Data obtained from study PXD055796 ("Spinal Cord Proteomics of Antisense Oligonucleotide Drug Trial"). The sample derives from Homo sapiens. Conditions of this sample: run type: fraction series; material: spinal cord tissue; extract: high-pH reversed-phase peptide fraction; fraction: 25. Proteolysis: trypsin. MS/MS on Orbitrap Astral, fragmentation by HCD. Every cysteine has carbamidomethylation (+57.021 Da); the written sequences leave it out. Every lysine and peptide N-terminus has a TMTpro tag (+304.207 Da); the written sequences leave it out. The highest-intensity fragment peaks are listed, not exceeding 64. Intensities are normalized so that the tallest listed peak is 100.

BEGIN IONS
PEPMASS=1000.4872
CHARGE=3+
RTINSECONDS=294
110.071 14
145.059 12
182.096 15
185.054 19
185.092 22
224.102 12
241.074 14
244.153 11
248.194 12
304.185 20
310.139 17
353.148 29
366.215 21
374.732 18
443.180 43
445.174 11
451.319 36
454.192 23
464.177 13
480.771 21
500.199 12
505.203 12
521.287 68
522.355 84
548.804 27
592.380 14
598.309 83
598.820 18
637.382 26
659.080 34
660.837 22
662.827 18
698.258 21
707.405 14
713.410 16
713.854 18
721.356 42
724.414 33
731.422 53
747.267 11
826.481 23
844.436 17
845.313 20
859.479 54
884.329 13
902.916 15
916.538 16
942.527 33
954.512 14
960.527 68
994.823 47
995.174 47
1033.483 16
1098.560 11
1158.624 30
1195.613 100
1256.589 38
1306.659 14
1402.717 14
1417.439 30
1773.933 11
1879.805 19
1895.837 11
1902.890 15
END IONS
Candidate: ESPLQTPTEDGSEEPGSETSDAK
Confidence: firm, 99%
Modifications: only the fixed ones
Mass error: +0.3 ppm
Intensity explained: 50%
Bonds covered: 14 of 22
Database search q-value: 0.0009
Source protein: Microtubule-associated protein tau (MAPT, P10636)
Species: Homo sapiens
Precursor neutral mass: 2998.440 Da
Order not fixed by the main ion series: E1-S2, P3-L4, P7-T8, E9-D10, G11-E13, G16-S17, E18-T19
Annotation: y9 at 1195.613, y2 at 522.355, y9++ at 598.309, b6 at 960.527, b2 at 521.287, b5 at 859.479, b4 at 731.422, prec-NH3+++ at 994.823, y1 at 451.319, b6-H2O at 942.527, y4 at 724.414, b8 at 1158.624, y3 at 637.382, int. SP at 185.092, y10++ at 662.827, b4-H2O at 713.410, y10-H2O at 1306.659, y6 at 954.512, b10 at 1402.717, int. PTEDG at 500.199, int. GS at 145.059, y8 at 1098.560